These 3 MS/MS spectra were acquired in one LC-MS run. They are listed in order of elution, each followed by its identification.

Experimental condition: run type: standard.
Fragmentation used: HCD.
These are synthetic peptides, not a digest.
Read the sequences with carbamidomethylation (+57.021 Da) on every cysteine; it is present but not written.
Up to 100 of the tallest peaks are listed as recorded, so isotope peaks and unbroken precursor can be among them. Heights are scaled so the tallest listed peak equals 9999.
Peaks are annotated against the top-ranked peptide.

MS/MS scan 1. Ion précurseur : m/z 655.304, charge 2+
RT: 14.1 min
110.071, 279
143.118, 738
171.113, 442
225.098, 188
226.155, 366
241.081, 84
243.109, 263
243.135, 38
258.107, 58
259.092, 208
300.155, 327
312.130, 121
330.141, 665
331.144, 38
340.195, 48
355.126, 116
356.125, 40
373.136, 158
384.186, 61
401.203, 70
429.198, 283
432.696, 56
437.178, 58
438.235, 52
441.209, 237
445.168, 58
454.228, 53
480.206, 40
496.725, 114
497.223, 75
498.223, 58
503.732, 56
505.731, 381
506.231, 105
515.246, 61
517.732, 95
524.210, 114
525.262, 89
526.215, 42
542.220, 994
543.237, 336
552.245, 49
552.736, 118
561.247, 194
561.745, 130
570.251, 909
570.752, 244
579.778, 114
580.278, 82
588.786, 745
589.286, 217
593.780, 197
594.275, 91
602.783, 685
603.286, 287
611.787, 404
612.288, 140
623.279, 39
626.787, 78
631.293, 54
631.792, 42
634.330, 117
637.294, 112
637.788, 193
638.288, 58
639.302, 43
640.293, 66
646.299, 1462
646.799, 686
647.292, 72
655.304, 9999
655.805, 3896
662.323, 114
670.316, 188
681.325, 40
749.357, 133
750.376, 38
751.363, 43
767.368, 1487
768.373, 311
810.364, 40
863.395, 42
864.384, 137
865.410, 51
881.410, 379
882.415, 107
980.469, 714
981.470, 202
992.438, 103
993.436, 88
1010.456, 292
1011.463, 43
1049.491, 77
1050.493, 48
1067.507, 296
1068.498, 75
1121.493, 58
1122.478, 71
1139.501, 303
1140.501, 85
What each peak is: y2 = 243.109; y3 = 330.141; y4 = 445.168; y5 = 542.220; y6 = 670.316; y7 = 767.368; y7^2 = 384.186; y8 = 881.410; y8^2 = 441.209; y9 = 1010.456; y9^2 = 505.731; y10 = 1139.501; y10^2 = 570.251; b2 = 171.113; b3 = 300.155; b4 = 429.198; b5 = 543.237; b6 = 640.293; b9 = 980.469; b10 = 1067.507; b11^2 = 602.783; y2-H2O = 225.098; y3-H2O = 312.130; y5-H2O = 524.210; y7-H2O = 749.357; y8-H2O = 863.395; y8-NH3 = 864.384; y8-NH3^2 = 432.696; y9-H2O = 992.438; y9-H2O^2 = 496.725; y10-H2O = 1121.493; y10-NH3 = 1122.478; y10-H2O^2 = 561.247; b5-NH3 = 526.215; b7-H2O = 750.376; b7-NH3 = 751.363; b10-H2O = 1049.491; b11-H2O^2 = 593.780; a2 = 143.118; a4 = 401.203; a5 = 515.246; prec-H2O^2 = 646.299; prec^2 = 655.304; int PK = 226.155; int EE-H2O = 241.081; int IE = 243.135; int EE = 259.092; int NPK = 340.195; int EEN-H2O = 355.126; int EEN = 373.136; int PDSH = 437.178; int PKPD = 438.235; int PKPDSH = 662.323; imm(H) = 110.071; y3 13C = 331.144; y9-H2O^2 13C = 497.223; y9^2 13C = 506.231; y10-H2O^2 13C = 561.745; y10^2 13C = 570.752; b11^2 13C = 603.286; prec-H2O^2 13C = 646.799; prec^2 13C = 655.805; y7 13C = 768.373; y8 13C = 882.415; b9 13C = 981.470; y9-H2O 13C = 993.436; y9 13C = 1011.463; b10-H2O 13C = 1050.493; y10 13C = 1140.501
Sequence: GIEENPKPDSHS
Match probability: 0.99
Modified residues: none
Bond coverage: 10 of 11
Observed mass: 1308.593 Da

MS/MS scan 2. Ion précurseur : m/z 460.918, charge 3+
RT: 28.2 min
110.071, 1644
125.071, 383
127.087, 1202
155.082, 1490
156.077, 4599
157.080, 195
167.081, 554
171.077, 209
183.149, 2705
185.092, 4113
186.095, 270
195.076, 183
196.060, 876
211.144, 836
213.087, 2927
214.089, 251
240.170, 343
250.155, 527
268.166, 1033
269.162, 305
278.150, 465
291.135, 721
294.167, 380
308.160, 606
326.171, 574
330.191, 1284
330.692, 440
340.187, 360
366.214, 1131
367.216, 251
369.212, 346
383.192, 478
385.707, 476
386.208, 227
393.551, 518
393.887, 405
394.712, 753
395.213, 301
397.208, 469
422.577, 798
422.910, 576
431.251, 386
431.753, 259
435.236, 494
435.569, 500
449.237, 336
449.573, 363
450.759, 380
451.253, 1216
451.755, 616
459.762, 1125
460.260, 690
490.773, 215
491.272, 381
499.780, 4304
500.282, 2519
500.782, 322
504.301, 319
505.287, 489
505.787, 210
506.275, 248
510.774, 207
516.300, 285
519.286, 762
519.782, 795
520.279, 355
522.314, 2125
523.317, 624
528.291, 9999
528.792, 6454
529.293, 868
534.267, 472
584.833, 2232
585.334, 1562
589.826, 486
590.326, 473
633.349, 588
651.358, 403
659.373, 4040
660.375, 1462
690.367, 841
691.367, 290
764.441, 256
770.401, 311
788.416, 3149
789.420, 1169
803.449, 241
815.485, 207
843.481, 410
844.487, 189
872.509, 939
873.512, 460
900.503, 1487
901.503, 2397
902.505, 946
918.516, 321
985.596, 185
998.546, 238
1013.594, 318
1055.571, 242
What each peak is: y1 = 156.077; y2 = 269.162; y3 = 366.214; y4 = 522.314; y5 = 659.373; y5^2 = 330.191; y6 = 788.416; y6^2 = 394.712; y7 = 901.503; y7^2 = 451.253; y8 = 998.546; y8^2 = 499.780; y9 = 1055.571; y9^2 = 528.291; y10^2 = 584.833; y11^3 = 422.577; b2 = 213.087; b3 = 326.171; b4 = 383.192; y4-H2O = 504.301; y4-NH3 = 505.287; y6-H2O = 770.401; y6-H2O^2 = 385.707; y8-H2O^2 = 490.773; y8-NH3^2 = 491.272; y9-H2O^2 = 519.286; y9-NH3^2 = 519.782; b2-H2O = 195.076; b3-H2O = 308.160; a2 = 185.092; int GP-CO = 127.087; int GP = 155.082; int PI-CO = 183.149; int PI = 211.144; int PIG = 268.166; int HR = 294.167; int PLE = 340.187; int GPLE = 397.208; int PLEHR = 633.349; imm(H) = 110.071; y1 13C = 157.080; a2 13C = 186.095; b2 13C = 214.089; y5^2 13C = 330.692; y3 13C = 367.216; y6-H2O^2 13C = 386.208; y6^2 13C = 395.213; y11^3 13C = 422.910; y7^2 13C = 451.755; y8^2 13C = 500.282; y8^2 13C2 = 500.782; y9-NH3^2 13C = 520.279; y4 13C = 523.317; y9^2 13C = 528.792; y9^2 13C2 = 529.293; y10^2 13C = 585.334; y5 13C = 660.375; y6 13C = 789.420; y7 13C = 902.505
Sequence: DPIGPLEHRPLH
Match probability: 0.99
Modified residues: none
Bond coverage: 11 of 11
Observed mass: 1379.732 Da

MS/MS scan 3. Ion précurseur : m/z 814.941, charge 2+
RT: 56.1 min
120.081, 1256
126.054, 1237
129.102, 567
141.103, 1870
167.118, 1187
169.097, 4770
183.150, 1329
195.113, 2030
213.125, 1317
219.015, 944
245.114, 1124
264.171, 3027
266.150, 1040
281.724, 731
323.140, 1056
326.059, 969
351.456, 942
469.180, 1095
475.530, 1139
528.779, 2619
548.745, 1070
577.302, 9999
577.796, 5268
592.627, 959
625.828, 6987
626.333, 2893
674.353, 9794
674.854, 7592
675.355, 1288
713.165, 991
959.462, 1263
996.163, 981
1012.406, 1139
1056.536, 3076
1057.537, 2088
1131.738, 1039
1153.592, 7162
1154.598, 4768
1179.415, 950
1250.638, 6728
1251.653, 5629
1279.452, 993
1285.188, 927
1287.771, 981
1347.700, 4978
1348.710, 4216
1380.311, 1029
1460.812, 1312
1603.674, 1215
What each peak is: y8 = 1056.536; y8^2 = 528.779; y9 = 1153.592; y9^2 = 577.302; y10 = 1250.638; y10^2 = 625.828; y11 = 1347.700; y11^2 = 674.353; b2 = 169.097; b3-H2O = 264.171; a2 = 141.103; int PP-CO = 167.118; int PP = 195.113; int PPA = 266.150; imm(F) = 120.081; y10^2 13C = 626.333; y11^2 13C = 674.854; y11^2 13C2 = 675.355; y8 13C = 1057.537; y9 13C = 1154.598; y11 13C = 1348.710
Sequence: APLPPPPAFWRPWP
Match probability: 0.85
Modified residues: none
Bond coverage: 5 of 13
Observed mass: 1627.867 Da